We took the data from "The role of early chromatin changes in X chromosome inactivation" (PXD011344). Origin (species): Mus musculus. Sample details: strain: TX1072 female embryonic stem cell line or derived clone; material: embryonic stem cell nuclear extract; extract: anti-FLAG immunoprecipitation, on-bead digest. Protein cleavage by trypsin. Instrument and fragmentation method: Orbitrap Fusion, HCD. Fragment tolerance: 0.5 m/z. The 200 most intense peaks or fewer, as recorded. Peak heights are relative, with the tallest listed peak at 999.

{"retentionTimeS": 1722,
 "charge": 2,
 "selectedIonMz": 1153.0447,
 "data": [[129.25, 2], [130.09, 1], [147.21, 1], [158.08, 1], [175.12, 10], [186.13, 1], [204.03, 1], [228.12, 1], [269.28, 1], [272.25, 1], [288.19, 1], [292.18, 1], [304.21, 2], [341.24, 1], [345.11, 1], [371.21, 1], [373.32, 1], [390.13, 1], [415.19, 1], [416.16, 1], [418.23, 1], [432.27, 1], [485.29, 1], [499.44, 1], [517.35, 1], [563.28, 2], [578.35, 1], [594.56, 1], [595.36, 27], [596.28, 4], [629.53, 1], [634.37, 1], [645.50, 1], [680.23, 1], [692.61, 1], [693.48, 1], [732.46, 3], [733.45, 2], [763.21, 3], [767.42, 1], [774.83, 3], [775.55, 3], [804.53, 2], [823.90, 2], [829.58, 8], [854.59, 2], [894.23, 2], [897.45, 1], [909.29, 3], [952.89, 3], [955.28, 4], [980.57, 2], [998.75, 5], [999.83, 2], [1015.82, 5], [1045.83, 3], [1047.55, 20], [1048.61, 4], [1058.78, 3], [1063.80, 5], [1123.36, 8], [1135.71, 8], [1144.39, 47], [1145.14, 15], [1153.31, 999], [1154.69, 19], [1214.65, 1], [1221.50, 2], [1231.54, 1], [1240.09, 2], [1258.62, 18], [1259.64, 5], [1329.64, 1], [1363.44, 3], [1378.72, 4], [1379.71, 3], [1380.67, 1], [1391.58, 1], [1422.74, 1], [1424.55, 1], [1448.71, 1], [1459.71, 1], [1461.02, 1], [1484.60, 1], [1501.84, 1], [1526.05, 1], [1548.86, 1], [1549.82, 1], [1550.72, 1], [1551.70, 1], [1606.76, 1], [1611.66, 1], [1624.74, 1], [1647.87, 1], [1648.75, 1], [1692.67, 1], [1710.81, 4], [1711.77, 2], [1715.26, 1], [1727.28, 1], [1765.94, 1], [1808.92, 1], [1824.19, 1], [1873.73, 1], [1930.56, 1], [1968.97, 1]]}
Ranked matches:
#1 FGVQSERQDSSAVGFDYKER: very strong
Modified residues: none; Calculated mass: 2304.0771 Da; Precursor mass error: -1.0 ppm; Matched intensity: 12%; Backbone bonds with an ion: 9 of 19; Protein: Src substrate cortactin (Cttn, Q60598); Organism: Mus musculus; Stretches of unproven order: F1-S5, Q8-D9, A12-V13, F15-D16, Y17-E19
Fragment annotation:
175.12,y1
415.19,b4-17
578.35,y4-17
595.36,y4
596.28,y4 M+1
693.48,y5-17
804.53,b7
829.58,y14^2
894.23,y15^2
897.45,y7-17
1047.55,b9
1048.61,b9 M+1
1144.39,precursor-18^2
1221.50,b11
1258.62,y11
1259.64,y11 M+1
1391.58,b13
1448.71,b14
1710.81,b16
1711.77,b16 M+1